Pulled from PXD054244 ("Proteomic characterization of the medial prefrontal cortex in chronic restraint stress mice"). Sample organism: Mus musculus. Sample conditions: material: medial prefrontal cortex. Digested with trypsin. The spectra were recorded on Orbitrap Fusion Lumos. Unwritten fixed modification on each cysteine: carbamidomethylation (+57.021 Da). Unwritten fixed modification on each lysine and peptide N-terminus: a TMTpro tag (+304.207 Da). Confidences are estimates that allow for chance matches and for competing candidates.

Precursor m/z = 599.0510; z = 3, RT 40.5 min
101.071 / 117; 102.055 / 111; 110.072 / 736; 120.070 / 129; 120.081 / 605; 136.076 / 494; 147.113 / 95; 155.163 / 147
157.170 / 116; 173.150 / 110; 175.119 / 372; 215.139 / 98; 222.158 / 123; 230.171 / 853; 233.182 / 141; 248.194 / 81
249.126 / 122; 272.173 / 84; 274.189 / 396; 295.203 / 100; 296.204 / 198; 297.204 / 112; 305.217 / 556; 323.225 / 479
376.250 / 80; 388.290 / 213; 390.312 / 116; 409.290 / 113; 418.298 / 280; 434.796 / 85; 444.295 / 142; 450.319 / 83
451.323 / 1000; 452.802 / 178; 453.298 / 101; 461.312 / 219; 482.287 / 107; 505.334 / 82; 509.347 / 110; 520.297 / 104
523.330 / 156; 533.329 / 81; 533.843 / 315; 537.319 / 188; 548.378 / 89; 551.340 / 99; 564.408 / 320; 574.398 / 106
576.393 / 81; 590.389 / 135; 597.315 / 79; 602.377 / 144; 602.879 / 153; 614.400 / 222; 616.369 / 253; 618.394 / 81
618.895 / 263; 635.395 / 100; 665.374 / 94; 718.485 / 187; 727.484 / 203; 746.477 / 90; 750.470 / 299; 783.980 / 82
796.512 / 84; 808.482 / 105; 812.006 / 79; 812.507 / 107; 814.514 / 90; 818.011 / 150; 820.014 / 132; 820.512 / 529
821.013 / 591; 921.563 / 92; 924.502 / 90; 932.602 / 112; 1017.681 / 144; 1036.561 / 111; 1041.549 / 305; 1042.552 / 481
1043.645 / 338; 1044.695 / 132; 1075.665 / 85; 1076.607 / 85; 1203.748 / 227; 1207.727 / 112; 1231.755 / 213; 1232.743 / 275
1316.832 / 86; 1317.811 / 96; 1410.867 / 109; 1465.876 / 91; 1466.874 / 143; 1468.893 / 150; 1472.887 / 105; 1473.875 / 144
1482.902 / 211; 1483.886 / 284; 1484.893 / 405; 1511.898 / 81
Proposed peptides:
  RLGLSTLGELK: 99%
Monoisotopic mass: 1794.1224 Da
Error: +4.9 ppm
Matched intensity: 25%
Bond coverage: 6 of 10
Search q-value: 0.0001
Protein match: Tumor protein D54 (Tpd52l2, Q9CYZ2)
Protein's organism: Mus musculus
Measured neutral mass: 1794.131 Da
Order not fixed by the main ion series: G3-T6, G8-E9
Fragment annotation: 102.055 imm(E), 274.189 y2-NH3++, 305.217 cleaved tag, 451.323 y1+, 461.312 b1+, 523.330 b7++, 564.408 y2+, 574.398 b2+, 602.377 y9-H2O++, 602.879 y9-H2O++ isotope, 614.400 b3-NH3+, 616.369 b9++, 727.484 b4-NH3+, 750.470 y4+, 814.514 b5-NH3+, 932.602 b6+, 1203.748 y9-H2O+, 1231.755 b9+, 1316.832 y10-H2O+, 1317.811 y10-NH3+